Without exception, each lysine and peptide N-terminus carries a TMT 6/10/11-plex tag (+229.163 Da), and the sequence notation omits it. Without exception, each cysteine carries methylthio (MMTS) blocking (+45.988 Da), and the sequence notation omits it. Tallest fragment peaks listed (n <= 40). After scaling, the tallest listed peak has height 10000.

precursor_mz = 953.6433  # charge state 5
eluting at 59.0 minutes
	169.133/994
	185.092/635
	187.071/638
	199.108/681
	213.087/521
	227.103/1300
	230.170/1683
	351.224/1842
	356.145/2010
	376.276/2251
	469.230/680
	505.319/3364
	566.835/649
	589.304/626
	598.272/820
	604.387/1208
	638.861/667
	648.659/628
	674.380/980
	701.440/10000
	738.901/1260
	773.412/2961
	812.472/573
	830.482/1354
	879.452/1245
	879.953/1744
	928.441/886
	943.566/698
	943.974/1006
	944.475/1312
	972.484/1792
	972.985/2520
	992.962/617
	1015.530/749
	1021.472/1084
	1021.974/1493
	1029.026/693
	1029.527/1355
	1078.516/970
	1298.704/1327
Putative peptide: ETEVSKGSAES[Phospho]PDEGITTTEGEGECEQTPEELEPVEK [90%]
Modifications: phosphorylation on S11
Elemental formula: C186[13C]12H319N43[15N]3O82PS2
Monoisotopic mass: 4763.1699 Da
Precursor mass error: +2.2 ppm
Matched intensity: 94%
Bonds covered: 15 of 36
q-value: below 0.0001
Species: Mus musculus
Order not fixed by the main ion series: E1-E3, V4-K6, G7-S8, S11-D13, I16-T28, P29-E31
Peak annotations:
	169.133/994 "?"
	185.092/635 "PD-CO internal"
	187.071/638 "EG internal"
	199.108/681 "TP internal"
	213.087/521 "PD internal"
	227.103/1300 "PE internal"
	230.170/1683 "tag ion"
	351.224/1842 "y(4)++"
	356.145/2010 "PEE internal"
	376.276/2251 "y(1)"
	469.230/680 "PEEL internal"
	505.319/3364 "y(2)"
	566.835/649 "b(6)++"
	589.304/626 "b(3)"
	598.272/820 "PEELE internal"
	604.387/1208 "y(3)"
	638.861/667 "b(8)++"
	648.659/628 "?"
	674.380/980 "b(9)++"
	701.440/10000 "y(4)"
	738.901/1260 "b(10)++"
	773.412/2961 "b(11)-H3PO4++"
	812.472/573 "y(5)-H2O"
	830.482/1354 "y(5)"
	879.452/1245 "b(13)-H3PO4++"
	879.953/1744 "b(13)-H3PO4++ iso1"
	928.441/886 "b(13)++"
	943.566/698 "y(6)"
	943.974/1006 "b(14)-H3PO4++"
	944.475/1312 "b(14)-H3PO4++ iso1"
	972.484/1792 "b(15)-H3PO4++"
	972.985/2520 "b(15)-H3PO4++ iso1"
	992.962/617 "b(14)++"
	1015.530/749 "?"
	1021.472/1084 "b(15)++"
	1021.974/1493 "b(15)++ iso1"
	1029.026/693 "b(16)-H3PO4++"
	1029.527/1355 "b(16)-H3PO4++ iso1"
	1078.516/970 "?"
	1298.704/1327 "y(9)"

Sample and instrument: Species: Mus musculus. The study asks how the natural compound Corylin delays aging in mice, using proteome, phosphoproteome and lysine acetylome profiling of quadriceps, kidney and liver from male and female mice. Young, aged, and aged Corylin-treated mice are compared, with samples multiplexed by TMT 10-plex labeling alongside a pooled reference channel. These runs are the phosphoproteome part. Conditions of this sample: strain: C57BL/6J; material: quadriceps muscle; extract: TiO2 phosphopeptide enrichment (acetyl-lysine flow-through); sex: male; mixed groups: young, aged, aged + Corylin, pooled reference. Enzyme used for proteolysis: trypsin. The data come from Orbitrap Fusion Lumos.